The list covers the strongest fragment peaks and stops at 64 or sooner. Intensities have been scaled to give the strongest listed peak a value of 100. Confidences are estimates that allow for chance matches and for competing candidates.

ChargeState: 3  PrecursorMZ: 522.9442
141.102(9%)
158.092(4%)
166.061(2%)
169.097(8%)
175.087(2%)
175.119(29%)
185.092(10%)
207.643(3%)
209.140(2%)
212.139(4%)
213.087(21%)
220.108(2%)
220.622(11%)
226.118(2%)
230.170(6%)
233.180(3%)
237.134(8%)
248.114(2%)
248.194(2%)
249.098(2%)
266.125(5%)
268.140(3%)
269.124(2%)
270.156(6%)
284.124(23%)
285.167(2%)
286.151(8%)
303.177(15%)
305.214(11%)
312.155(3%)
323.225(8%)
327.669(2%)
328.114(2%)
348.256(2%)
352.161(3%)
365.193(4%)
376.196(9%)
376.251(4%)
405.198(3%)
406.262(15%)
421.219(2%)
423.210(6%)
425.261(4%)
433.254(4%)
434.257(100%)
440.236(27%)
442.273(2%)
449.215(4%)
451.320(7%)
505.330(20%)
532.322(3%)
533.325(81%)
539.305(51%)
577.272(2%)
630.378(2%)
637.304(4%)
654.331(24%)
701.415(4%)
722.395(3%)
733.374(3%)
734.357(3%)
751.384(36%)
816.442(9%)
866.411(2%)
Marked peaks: y1+ +R (175.119), y2+ +Q (303.177), y3+ +H (440.236), y3++ (220.622), y4+ +V (539.305), y4++ (270.156), y5+ +D (654.331), y5++ (327.669), y6+ +P (751.384), y6++ (376.196), y7+ +D (866.411), b1+ +[TMTpro]-E (434.257), b2+ +V (533.325), b3+ +P (630.378), b4+ +A (701.415), b5+ +D (816.442), y1-NH3+ (158.092), y2-H2O+ (285.167), y2-NH3+ (286.151), y3-NH3+ (423.210), y5-NH3+ (637.304), y6-H2O+ (733.374), y6-NH3+ (734.357), a1+ (406.262), a2+ (505.330), int. PA-CO (141.102), int. PA (169.097), int. DP-CO (185.092), int. VH-CO (209.140), int. DP (213.087), int. VH (237.134), int. HQ (266.125), int. PAD (284.124), int. PDV (312.155), int. DPD (328.114), int. DVH (352.161), int. VHQ (365.193), int. PDVH (449.215), int. PDVHQ (577.272), whole tag (305.214)
ID: [TMTpro]-EVPADPDVHQR
Probability correct: 0.99
Close rivals: n/a
Calculated mass: 1565.8123 Da
Share of listed intensity explained: 88%
Cleavages seen: 10 of 10

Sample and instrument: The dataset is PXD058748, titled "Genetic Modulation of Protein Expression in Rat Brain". The sample is from Rattus norvegicus. Proteolysis was carried out with trypsin. Spectra were acquired by HCD fragmentation; the instrument was Orbitrap Fusion.